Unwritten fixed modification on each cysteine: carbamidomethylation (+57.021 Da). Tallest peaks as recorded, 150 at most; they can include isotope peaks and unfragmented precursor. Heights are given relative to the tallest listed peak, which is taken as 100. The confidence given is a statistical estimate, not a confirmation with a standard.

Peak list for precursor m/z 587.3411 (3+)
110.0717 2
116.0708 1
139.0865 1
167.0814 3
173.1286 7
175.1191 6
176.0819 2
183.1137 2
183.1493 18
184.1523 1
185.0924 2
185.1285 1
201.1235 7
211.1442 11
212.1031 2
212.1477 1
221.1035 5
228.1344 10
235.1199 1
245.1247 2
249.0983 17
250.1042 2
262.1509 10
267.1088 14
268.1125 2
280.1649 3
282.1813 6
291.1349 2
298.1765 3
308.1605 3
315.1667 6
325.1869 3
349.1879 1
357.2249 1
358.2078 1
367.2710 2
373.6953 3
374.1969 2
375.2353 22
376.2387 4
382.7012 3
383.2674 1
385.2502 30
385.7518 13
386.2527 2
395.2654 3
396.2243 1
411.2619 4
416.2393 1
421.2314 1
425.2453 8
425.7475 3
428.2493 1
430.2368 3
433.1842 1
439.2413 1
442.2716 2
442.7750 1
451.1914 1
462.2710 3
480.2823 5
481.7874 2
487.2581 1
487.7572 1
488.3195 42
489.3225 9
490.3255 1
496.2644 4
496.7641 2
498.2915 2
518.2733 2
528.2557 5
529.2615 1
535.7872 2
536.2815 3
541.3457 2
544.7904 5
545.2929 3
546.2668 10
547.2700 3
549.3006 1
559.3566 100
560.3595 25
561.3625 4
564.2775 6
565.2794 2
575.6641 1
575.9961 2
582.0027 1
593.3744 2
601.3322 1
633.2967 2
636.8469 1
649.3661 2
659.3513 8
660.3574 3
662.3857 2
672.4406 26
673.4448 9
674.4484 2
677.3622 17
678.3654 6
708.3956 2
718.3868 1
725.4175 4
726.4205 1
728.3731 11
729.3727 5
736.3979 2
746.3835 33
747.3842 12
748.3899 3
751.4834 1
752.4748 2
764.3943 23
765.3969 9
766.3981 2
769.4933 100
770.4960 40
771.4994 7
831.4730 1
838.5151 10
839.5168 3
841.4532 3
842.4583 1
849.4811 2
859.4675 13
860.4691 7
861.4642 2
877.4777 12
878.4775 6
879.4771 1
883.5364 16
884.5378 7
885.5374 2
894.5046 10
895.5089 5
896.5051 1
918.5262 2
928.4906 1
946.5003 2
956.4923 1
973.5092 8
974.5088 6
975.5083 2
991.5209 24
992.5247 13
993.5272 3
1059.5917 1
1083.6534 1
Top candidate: EHPSILSLNPLALISR
How sure: 99%
Modified residues: none | Calculated monoisotopic mass: 1758.9992 Da | Precursor error: +1.3 ppm | Matched intensity: 87% | Bond coverage: 13 of 15 | Observed mass: 1759.001 Da | Order not shown by the fragments: E1-H2, P3-S4
Matched peaks: 110.0717 -> imm(H), 167.0814 -> int. PS-H2O, 173.1286 -> int. SI-CO, 175.1191 -> y1, 183.1137 -> int. SI-H2O, 183.1493 -> int. PL-CO, 184.1523 -> int. PL-CO isotope, 185.0924 -> int. PS, 185.1285 -> int. LA, 201.1235 -> int. SI, 211.1442 -> int. PL, 212.1031 -> int. NP, 212.1477 -> int. PL isotope, 228.1344 -> int. LN, 235.1199 -> int. HP, 245.1247 -> y2-NH3, 249.0983 -> b2-H2O, 250.1042 -> b2-H2O isotope, 262.1509 -> y2, 267.1088 -> b2, 268.1125 -> b2 isotope, 280.1649 -> int. PSI-H2O, 282.1813 -> int. PLA, 298.1765 -> int. PSI, 315.1667 -> int. SLN, 325.1869 -> int. LNP, 357.2249 -> y3-H2O, 358.2078 -> y3-NH3, 373.6953 -> b7-H2O 2+, 374.1969 -> b7-H2O 2+ isotope, 375.2353 -> y3, 376.2387 -> y3 isotope, 382.7012 -> b7 2+, 385.2502 -> y7 2+, 385.7518 -> y7 2+ isotope, 386.2527 -> y7 2+ 2nd isotope, 395.2654 -> int. PLAL, 396.2243 -> int. NPLA, 411.2619 -> int. PSIL, 428.2493 -> int. LSLN, 430.2368 -> b8-H2O 2+, 433.1842 -> b4-H2O, 439.2413 -> b8 2+, 442.2716 -> y8 2+, 442.7750 -> y8 2+ isotope, 451.1914 -> b4, 487.2581 -> b9-H2O 2+, 487.7572 -> b9-H2O 2+ isotope, 488.3195 -> y4, 489.3225 -> y4 isotope, 490.3255 -> y4 2nd isotope, 496.2644 -> b9 2+, 496.7641 -> b9 2+ isotope, 498.2915 -> int. PSILS, 535.7872 -> b10-H2O 2+, 536.2815 -> b10-NH3 2+, 541.3457 -> y5-H2O, 544.7904 -> b10 2+, 545.2929 -> b10 2+ isotope, 546.2668 -> b5-H2O, 547.2700 -> b5-H2O isotope, 559.3566 -> y5, 560.3595 -> y5 isotope, 561.3625 -> y5 2nd isotope, 564.2775 -> b5, 565.2794 -> b5 isotope, 601.3322 -> b11 2+, 636.8469 -> b12 2+, 649.3661 -> a6, 659.3513 -> b6-H2O, 660.3574 -> b6-H2O isotope, 672.4406 -> y6, 673.4448 -> y6 isotope, 674.4484 -> y6 2nd isotope, 677.3622 -> b6, 678.3654 -> b6 isotope, 736.3979 -> a7, 746.3835 -> b7-H2O, 747.3842 -> b7-H2O isotope, 748.3899 -> b7-H2O 2nd isotope, 751.4834 -> y7-H2O, 764.3943 -> b7, 765.3969 -> b7 isotope, 766.3981 -> b7 2nd isotope, 769.4933 -> y7, 770.4960 -> y7 isotope, 771.4994 -> y7 2nd isotope, 849.4811 -> a8, 859.4675 -> b8-H2O, 860.4691 -> b8-H2O isotope, 877.4777 -> b8, 878.4775 -> b8 isotope, 879.4771 -> b8 2nd isotope, 883.5364 -> y8, 884.5378 -> y8 isotope, 885.5374 -> y8 2nd isotope, 973.5092 -> b9-H2O, 974.5088 -> b9-H2O isotope, 975.5083 -> b9-H2O 2nd isotope, 991.5209 -> b9, 992.5247 -> b9 isotope, 993.5272 -> b9 2nd isotope, 1083.6534 -> y10

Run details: This sample is of Homo sapiens origin. Precursor fragmentation: HCD.